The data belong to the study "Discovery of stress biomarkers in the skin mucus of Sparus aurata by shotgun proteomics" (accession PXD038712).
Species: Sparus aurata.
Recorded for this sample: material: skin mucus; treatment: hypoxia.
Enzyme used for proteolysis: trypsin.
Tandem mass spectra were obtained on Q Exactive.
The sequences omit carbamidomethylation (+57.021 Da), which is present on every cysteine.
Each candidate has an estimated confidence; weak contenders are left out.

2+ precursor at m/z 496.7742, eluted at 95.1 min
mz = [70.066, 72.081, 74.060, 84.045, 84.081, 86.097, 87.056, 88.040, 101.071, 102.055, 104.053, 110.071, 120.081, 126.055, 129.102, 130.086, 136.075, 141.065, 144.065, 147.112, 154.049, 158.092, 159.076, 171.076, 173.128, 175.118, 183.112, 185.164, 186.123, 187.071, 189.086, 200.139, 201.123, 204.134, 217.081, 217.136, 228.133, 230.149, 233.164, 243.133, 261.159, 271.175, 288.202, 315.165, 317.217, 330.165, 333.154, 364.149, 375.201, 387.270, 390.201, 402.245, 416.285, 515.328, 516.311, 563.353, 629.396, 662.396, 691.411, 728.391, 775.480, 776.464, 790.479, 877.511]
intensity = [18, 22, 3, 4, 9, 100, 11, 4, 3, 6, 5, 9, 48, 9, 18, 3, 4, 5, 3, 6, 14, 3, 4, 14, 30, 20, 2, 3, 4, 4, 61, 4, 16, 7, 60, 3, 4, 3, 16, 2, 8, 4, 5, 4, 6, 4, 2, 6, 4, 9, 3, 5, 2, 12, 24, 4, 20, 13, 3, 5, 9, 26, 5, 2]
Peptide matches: {"SEFLEVLR": "99%"}
PTMs: none
Chemical formula: C45H73N11O14
Monoisotopic mass: 991.5338 Da
Mass error: +0.0 ppm
Share of listed intensity explained: 60%
Backbone bonds with an ion: 6 of 7
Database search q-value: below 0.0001
Measured neutral mass: 991.534 Da
Order not shown by the fragments: S1-E2
Ions assigned:
ion	m/z
imm. V	72.081
imm. E-18	84.045
imm. L/I	86.097
imm. E	102.055
imm. F	120.081
y1-17	158.092
y1	175.118
a2	189.086
b2	217.081
internal-FL-28	233.164
internal-LE	243.133
internal-FL	261.159
y2-17	271.175
y2	288.202
b3	364.149
y3	387.270
internal-EFL	390.201
y4	516.311
y5	629.396
y6	776.464
Apparently also in the isolation window: LSNIFVIGK, 2+, precursor 495.80. Ions: y1 147.112, b2 201.123, y2 204.134, b3 315.165, y3 317.217, y4 416.285, y5 563.353, y7 790.479, y8 877.511